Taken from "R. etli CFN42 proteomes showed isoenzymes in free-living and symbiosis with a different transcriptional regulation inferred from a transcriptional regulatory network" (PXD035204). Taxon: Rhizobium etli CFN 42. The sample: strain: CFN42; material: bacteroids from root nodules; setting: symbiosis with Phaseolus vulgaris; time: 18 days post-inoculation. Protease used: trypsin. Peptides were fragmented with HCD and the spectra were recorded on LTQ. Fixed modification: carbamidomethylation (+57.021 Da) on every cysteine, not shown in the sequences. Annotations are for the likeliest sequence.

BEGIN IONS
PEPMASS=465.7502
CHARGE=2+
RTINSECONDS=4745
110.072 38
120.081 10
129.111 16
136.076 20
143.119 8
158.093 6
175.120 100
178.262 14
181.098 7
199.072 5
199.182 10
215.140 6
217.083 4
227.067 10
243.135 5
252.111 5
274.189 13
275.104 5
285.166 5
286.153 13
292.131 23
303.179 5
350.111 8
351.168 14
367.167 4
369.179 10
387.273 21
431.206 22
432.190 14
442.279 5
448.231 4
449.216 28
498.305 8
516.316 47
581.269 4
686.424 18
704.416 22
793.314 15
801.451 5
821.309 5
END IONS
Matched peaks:
mz,ion
158.093,y1-NH3
175.120,y1
217.083,a2
227.067,b2-H2O
274.189,y2
387.273,y3
498.305,y4-H2O
516.316,y4
686.424,y6
801.451,y7
Rank 1: EDGLEIVR - 99%
Mods: none | Monoisotopic mass: 929.4818 Da | Mass error: +4.3 ppm | Intensity explained: 40% | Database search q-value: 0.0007 | From protein: Regulatory protein VirG (virG, Q2K2E5) | Measured neutral mass: 929.486 Da | Stretches of unproven order: G3-L4